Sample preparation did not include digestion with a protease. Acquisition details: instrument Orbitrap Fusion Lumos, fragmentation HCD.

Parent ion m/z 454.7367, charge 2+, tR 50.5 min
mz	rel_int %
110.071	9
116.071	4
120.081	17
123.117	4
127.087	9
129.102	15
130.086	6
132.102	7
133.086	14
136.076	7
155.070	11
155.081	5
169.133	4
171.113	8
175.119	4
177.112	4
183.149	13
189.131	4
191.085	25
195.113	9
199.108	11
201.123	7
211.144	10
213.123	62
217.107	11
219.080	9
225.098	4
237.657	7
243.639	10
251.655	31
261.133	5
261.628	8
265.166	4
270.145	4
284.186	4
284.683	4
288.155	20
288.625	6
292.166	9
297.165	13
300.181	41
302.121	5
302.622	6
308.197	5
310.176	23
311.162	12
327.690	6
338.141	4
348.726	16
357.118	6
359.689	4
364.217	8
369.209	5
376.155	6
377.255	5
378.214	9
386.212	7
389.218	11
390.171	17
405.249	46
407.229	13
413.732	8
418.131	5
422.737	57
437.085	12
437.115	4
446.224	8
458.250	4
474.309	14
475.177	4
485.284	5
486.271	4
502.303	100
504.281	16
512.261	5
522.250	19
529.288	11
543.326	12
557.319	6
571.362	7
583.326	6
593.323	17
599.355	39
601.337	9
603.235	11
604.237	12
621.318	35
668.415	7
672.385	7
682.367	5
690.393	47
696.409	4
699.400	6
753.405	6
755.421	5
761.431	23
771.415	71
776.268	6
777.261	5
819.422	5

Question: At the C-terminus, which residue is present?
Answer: A, that is, alanine.

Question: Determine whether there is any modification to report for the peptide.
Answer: Yes; oxidation on M1.

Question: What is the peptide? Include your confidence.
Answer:
1. M[+15.9949]AFRVPTA, confident

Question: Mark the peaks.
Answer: prec-CH4SO^2 = 422.74; y6 = 690.39; b5 = 621.32; a2 = 191.09; y7 = 761.43; y3 = 288.16; b4 = 522.25; a5 = 593.32; imm. F = 120.08; b5^2 = 311.16; y5 = 543.33; b2 = 219.08; b4^2 = 261.63; prec-NH3^2 = 446.22; y6-H2O = 672.39; b5-CH4SO = 557.32; b7 = 819.42; y4-H2O = 369.21; b7-CH4SO = 755.42; b2-CH4SO = 155.08; b6^2 = 359.69; b4-CH4SO = 458.25; y3-H2O = 270.15

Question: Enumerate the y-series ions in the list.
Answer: y3, y5, y6 and y7.

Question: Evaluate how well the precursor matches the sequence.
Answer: The expected m/z is 454.7366, making the error +0.3 ppm.

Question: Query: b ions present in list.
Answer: b2, b4, b5, b6 and b7.